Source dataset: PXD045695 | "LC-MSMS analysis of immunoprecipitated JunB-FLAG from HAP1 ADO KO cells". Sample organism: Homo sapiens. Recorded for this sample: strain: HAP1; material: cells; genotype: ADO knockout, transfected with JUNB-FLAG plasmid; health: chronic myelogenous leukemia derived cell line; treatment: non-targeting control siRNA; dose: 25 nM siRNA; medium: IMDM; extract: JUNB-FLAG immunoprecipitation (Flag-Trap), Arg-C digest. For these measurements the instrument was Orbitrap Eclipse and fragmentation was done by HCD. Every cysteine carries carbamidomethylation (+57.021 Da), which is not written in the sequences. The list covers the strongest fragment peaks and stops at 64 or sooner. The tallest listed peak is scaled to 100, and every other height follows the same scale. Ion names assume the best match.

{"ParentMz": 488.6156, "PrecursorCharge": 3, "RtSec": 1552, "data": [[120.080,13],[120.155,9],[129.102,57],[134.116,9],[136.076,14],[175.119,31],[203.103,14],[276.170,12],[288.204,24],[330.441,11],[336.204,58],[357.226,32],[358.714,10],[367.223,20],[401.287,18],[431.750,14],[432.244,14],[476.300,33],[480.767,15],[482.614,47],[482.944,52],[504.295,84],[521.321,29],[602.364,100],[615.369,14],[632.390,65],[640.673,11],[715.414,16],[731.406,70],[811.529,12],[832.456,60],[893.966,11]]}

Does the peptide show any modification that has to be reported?
Nope.

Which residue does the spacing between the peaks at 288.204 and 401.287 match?
The peaks are 113.083 apart, matching leucine or isoleucine (L/I) with residue mass 113.084.

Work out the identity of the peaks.
Imm-F = 120.08, y1+ = 175.12, internal FK = 276.17, y2+ = 288.20, b3+ = 357.23, b6++ = 367.22, y3+ = 401.29, a4+ = 476.30, prec-H2O+++ = 482.61, prec-NH3+++ = 482.94, b4+ = 504.30, y5+ = 602.36, b5-NH3+ = 615.37, b5+ = 632.39, y6+ = 731.41, y7+ = 832.46

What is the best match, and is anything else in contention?
1. RTVFKTENSILR 0.99

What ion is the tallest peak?
m/z 602.364, ion y5+, the last 5 residues (NSILR), charge 1+.

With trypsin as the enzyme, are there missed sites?
Yes; the enzyme missed 2, after R1 and K5.